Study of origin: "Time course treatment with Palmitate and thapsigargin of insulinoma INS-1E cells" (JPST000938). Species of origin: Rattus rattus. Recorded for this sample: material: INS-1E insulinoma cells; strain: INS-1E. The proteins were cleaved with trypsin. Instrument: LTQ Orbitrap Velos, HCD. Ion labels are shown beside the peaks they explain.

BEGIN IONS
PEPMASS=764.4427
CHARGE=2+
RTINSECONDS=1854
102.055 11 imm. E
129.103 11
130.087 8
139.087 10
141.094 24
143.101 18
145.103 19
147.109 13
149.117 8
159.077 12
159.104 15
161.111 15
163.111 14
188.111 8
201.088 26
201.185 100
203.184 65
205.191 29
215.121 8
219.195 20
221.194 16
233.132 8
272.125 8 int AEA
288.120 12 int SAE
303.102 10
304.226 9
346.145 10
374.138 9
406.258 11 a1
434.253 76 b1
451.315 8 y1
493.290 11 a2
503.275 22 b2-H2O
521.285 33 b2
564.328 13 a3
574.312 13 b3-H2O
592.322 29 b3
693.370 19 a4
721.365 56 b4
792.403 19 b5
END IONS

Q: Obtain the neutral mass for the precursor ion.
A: Multiplying (m/z − 1.00728) by 2 gives a neutral mass of 1526.871 Da.

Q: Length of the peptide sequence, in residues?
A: Residues: 9.

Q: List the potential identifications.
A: (+304.21)-ESAEALATK(+304.21) - 0.99

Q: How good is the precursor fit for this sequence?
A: Calc. m/z 764.4455, error -3.7 ppm.